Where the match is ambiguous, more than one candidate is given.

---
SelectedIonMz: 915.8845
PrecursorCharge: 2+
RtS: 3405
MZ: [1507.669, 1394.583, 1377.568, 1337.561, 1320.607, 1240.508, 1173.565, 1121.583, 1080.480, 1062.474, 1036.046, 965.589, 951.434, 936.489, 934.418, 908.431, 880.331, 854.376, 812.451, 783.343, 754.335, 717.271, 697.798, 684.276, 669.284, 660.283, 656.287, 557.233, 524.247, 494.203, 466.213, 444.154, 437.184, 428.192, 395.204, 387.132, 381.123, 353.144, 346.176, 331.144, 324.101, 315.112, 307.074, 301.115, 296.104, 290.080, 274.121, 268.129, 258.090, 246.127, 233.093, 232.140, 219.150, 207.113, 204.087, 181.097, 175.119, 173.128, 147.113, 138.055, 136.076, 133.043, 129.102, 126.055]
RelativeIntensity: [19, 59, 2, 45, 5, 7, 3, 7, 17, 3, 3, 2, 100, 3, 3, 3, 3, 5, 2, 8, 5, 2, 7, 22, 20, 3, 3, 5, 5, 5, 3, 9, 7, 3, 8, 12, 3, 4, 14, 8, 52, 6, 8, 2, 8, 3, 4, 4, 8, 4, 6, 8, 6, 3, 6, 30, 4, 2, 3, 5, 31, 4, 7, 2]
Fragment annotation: 951.434 = y8, 1394.583 = y12, 324.101 = b2, 1337.561 = y11, 136.076 = immonium Y, 684.276 = y5, 669.284 = y11++, 1507.669 = y13, 1080.480 = y9, 387.132 = PC[Carbamidomethyl]E internal, 444.154 = GPC[Carbamidomethyl]E internal, 258.090 = PC[Carbamidomethyl] internal, 296.104 = a2, 395.204 = y3, 331.144 = C[Carbamidomethyl]LG internal, 232.140 = y2, 783.343 = y6, 697.798 = y12++, 437.184 = b3, 1240.508 = y10, 315.112 = GPC[Carbamidomethyl] internal, 494.203 = b4, 524.247 = y4, 854.376 = y7, 754.335 = y13++, 133.043 = immonium C(cam), 246.127 = C[Carbamidomethyl]L-CO internal, 175.119 = y1, 274.121 = C[Carbamidomethyl]L internal, 1062.474 = y9-H2O, 466.213 = a4, 660.283 = y11-H2O++, 880.331 = b7, 290.080 = C[Carbamidomethyl]E internal, 1377.568 = y12-NH3
Proposed peptides: {"YC[Carbamidomethyl]LGPC[Carbamidomethyl]EPAVC[Carbamidomethyl]EYGR": "very high, 99%"}
Chemical formula: C77H115N21O25S3; Theoretical neutral mass: 1829.7535 Da

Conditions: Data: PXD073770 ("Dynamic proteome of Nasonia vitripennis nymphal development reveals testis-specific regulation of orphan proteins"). The sample is from Nasonia vitripennis. Peptides were generated by digestion with trypsin. Spectrometer: Q Exactive HF.